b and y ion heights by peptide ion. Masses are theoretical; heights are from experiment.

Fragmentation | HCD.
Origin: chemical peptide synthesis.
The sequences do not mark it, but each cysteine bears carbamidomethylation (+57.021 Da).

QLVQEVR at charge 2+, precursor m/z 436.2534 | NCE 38
mass:175.119 | intensity:100 | id:y1 / mass:242.150 | intensity:8 | id:b2 / mass:274.187 | intensity:41 | id:y2 / mass:341.218 | intensity:2 | id:b3 / mass:403.230 | intensity:14 | id:y3
mass:531.289 | intensity:40 | id:y4 / mass:630.357 | intensity:47 | id:y5 / mass:743.441 | intensity:9 | id:y6

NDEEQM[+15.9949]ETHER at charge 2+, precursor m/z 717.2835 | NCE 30
mass:175.119 | intensity:47 | id:y1 / mass:230.077 | intensity:100 | id:b2 / mass:304.162 | intensity:39 | id:y2 / mass:359.120 | intensity:80 | id:b3 / mass:441.220 | intensity:69 | id:y3
mass:473.706 | intensity:10 | id:y7^2 / mass:488.162 | intensity:37 | id:b4 / mass:538.227 | intensity:22 | id:y8^2 / mass:542.268 | intensity:75 | id:y4 / mass:602.749 | intensity:79 | id:y9^2
mass:616.221 | intensity:22 | id:b5 / mass:660.262 | intensity:50 | id:y10^2 / mass:671.311 | intensity:71 | id:y5 / mass:818.346 | intensity:76 | id:y6 / mass:946.405 | intensity:79 | id:y7
mass:1075.447 | intensity:74 | id:y8 / mass:1130.406 | intensity:5 | id:b9 / mass:1204.490 | intensity:29 | id:y9 / mass:1259.448 | intensity:15 | id:b10

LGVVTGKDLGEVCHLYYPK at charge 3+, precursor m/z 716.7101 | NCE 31
mass:147.113 | intensity:20 | id:y1 / mass:171.113 | intensity:20 | id:b2 / mass:244.166 | intensity:100 | id:y2 / mass:270.181 | intensity:66 | id:b3 / mass:369.250 | intensity:9 | id:b4
mass:407.229 | intensity:26 | id:y3 / mass:410.721 | intensity:9 | id:y6^2 / mass:442.266 | intensity:15 | id:b9^2 / mass:470.297 | intensity:5 | id:b5 / mass:490.737 | intensity:9 | id:y7^2
mass:535.298 | intensity:2 | id:b11^2 / mass:540.271 | intensity:8 | id:y8^2 / mass:570.292 | intensity:19 | id:y4 / mass:633.303 | intensity:3 | id:y10^2 / mass:683.376 | intensity:14 | id:y5
mass:689.845 | intensity:10 | id:y11^2 / mass:733.377 | intensity:18 | id:b14^2 / mass:747.358 | intensity:13 | id:y12^2 / mass:770.441 | intensity:8 | id:b8 / mass:789.919 | intensity:14 | id:b15^2
mass:811.406 | intensity:8 | id:y13^2 / mass:820.435 | intensity:21 | id:y6 / mass:839.917 | intensity:30 | id:y14^2 / mass:871.451 | intensity:17 | id:b16^2 / mass:883.525 | intensity:2 | id:b9
mass:890.440 | intensity:50 | id:y15^2 / mass:939.975 | intensity:29 | id:y16^2 / mass:952.982 | intensity:8 | id:b17^2 / mass:980.466 | intensity:24 | id:y7 / mass:989.509 | intensity:5 | id:y17^2
mass:1018.019 | intensity:11 | id:y18^2 / mass:1069.589 | intensity:12 | id:b11 / mass:1079.534 | intensity:11 | id:y8 / mass:1208.577 | intensity:4 | id:y9 / mass:1265.598 | intensity:14 | id:y10
mass:1328.688 | intensity:2 | id:b13 / mass:1378.682 | intensity:6 | id:y11 / mass:1493.709 | intensity:5 | id:y12

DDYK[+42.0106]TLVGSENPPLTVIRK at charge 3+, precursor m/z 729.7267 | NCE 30
mass:147.113 | intensity:8 | id:y1 / mass:231.061 | intensity:13 | id:b2 / mass:303.214 | intensity:10 | id:y2 / mass:394.124 | intensity:12 | id:b3 / mass:413.779 | intensity:12 | id:y7^2
mass:416.298 | intensity:4 | id:y3 / mass:462.305 | intensity:100 | id:y8^2 / mass:515.366 | intensity:8 | id:y4 / mass:519.327 | intensity:15 | id:y9^2 / mass:564.230 | intensity:15 | id:b4
mass:616.414 | intensity:18 | id:y5 / mass:627.364 | intensity:12 | id:y11^2 / mass:655.875 | intensity:74 | id:y12^2 / mass:665.278 | intensity:14 | id:b5 / mass:705.409 | intensity:60 | id:y13^2
mass:761.951 | intensity:42 | id:y14^2 / mass:778.362 | intensity:4 | id:b6 / mass:812.475 | intensity:83 | id:y15^2 / mass:826.551 | intensity:50 | id:y7 / mass:877.430 | intensity:8 | id:b7
mass:897.528 | intensity:37 | id:y16^2 / mass:923.604 | intensity:96 | id:y8 / mass:979.060 | intensity:11 | id:y17^2 / mass:1037.647 | intensity:27 | id:y9 / mass:1253.721 | intensity:4 | id:y11
mass:1310.743 | intensity:22 | id:y12 / mass:1409.811 | intensity:7 | id:y13

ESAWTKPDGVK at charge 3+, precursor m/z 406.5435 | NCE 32
mass:147.113 | intensity:17 | id:y1 / mass:217.082 | intensity:1 | id:b2 / mass:246.181 | intensity:2 | id:y2 / mass:258.145 | intensity:4 | id:y5^2 / mass:303.203 | intensity:25 | id:y3
mass:322.192 | intensity:5 | id:y6^2 / mass:372.716 | intensity:17 | id:y7^2 / mass:418.230 | intensity:7 | id:y4 / mass:465.756 | intensity:19 | id:y8^2 / mass:501.274 | intensity:5 | id:y9^2
mass:515.282 | intensity:100 | id:y5 / mass:544.790 | intensity:2 | id:y10^2 / mass:643.377 | intensity:13 | id:y6 / mass:744.425 | intensity:22 | id:y7 / mass:930.504 | intensity:1 | id:y8

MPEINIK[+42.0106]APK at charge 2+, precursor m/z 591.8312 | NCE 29
mass:147.113 | intensity:7 | id:y1 / mass:229.101 | intensity:6 | id:b2 / mass:244.166 | intensity:16 | id:y2 / mass:315.203 | intensity:10 | id:y3 / mass:358.143 | intensity:14 | id:b3
mass:471.227 | intensity:2 | id:b4 / mass:485.308 | intensity:11 | id:y4 / mass:526.311 | intensity:100 | id:y9^2 / mass:598.392 | intensity:4 | id:y5 / mass:698.354 | intensity:2 | id:b6
mass:712.435 | intensity:26 | id:y6 / mass:825.519 | intensity:24 | id:y7 / mass:954.562 | intensity:24 | id:y8 / mass:1051.615 | intensity:26 | id:y9

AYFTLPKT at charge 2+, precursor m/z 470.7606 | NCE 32
mass:120.066 | intensity:3 | id:y1 / mass:235.108 | intensity:27 | id:b2 / mass:248.160 | intensity:11 | id:y2 / mass:345.213 | intensity:100 | id:y3 / mass:353.710 | intensity:1 | id:y6^2
mass:382.176 | intensity:2 | id:b3 / mass:458.297 | intensity:17 | id:y4 / mass:483.224 | intensity:1 | id:b4 / mass:559.345 | intensity:21 | id:y5 / mass:706.413 | intensity:38 | id:y6
mass:869.477 | intensity:3 | id:y7

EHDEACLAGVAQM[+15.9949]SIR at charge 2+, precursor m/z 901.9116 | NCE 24
mass:175.119 | intensity:8 | id:y1 / mass:267.109 | intensity:38 | id:b2 / mass:375.235 | intensity:9 | id:y3 / mass:382.136 | intensity:19 | id:b3 / mass:511.178 | intensity:15 | id:b4
mass:522.270 | intensity:7 | id:y4 / mass:582.215 | intensity:35 | id:b5 / mass:650.329 | intensity:20 | id:y5 / mass:721.366 | intensity:63 | id:y6 / mass:742.246 | intensity:27 | id:b6
mass:820.435 | intensity:16 | id:y7 / mass:855.330 | intensity:30 | id:b7 / mass:877.456 | intensity:100 | id:y8 / mass:926.367 | intensity:72 | id:b8 / mass:948.493 | intensity:63 | id:y9
mass:983.389 | intensity:20 | id:b9 / mass:1061.577 | intensity:30 | id:y10 / mass:1082.457 | intensity:37 | id:b10 / mass:1221.608 | intensity:46 | id:y11 / mass:1292.645 | intensity:24 | id:y12
mass:1421.688 | intensity:17 | id:y13

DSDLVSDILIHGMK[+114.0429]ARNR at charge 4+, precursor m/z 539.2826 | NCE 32
mass:175.119 | intensity:7 | id:y1 / mass:203.066 | intensity:18 | id:b2 / mass:318.093 | intensity:38 | id:b3 / mass:361.858 | intensity:5 | id:y8^3 / mass:399.552 | intensity:4 | id:y9^3
mass:431.177 | intensity:10 | id:b4 / mass:437.247 | intensity:10 | id:y10^3 / mass:473.754 | intensity:17 | id:y7^2 / mass:474.942 | intensity:9 | id:y11^3 / mass:513.284 | intensity:8 | id:y12^3
mass:542.283 | intensity:78 | id:y8^2 / mass:575.318 | intensity:25 | id:y14^3 / mass:598.825 | intensity:46 | id:y9^2 / mass:651.355 | intensity:4 | id:y16^3 / mass:655.367 | intensity:57 | id:y10^2
mass:680.365 | intensity:4 | id:y17^3 / mass:711.909 | intensity:29 | id:y11^2 / mass:769.423 | intensity:31 | id:y12^2 / mass:812.939 | intensity:100 | id:y13^2 / mass:862.473 | intensity:26 | id:y14^2

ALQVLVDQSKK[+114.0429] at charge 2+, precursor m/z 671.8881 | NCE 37
mass:185.128 | intensity:41 | id:b2 / mass:261.156 | intensity:33 | id:y1 / mass:313.187 | intensity:100 | id:b3 / mass:389.251 | intensity:61 | id:y2 / mass:412.255 | intensity:29 | id:b4
mass:476.283 | intensity:54 | id:y3 / mass:604.341 | intensity:15 | id:y4 / mass:719.368 | intensity:68 | id:y5 / mass:818.437 | intensity:59 | id:y6 / mass:931.521 | intensity:59 | id:y7
mass:1030.589 | intensity:29 | id:y8

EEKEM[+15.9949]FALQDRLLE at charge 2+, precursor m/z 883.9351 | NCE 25
mass:516.230 | intensity:50 | id:b4 / mass:530.330 | intensity:50 | id:y4 / mass:645.357 | intensity:50 | id:y5 / mass:753.867 | intensity:25 | id:b12^2 / mass:754.893 | intensity:100 | id:y12^2
mass:773.415 | intensity:75 | id:y6 / mass:810.409 | intensity:100 | id:b13^2 / mass:819.414 | intensity:50 | id:y13^2 / mass:886.499 | intensity:75 | id:y7 / mass:957.536 | intensity:75 | id:y8
mass:1104.605 | intensity:50 | id:y9 / mass:1251.640 | intensity:25 | id:y10 / mass:1380.683 | intensity:25 | id:y11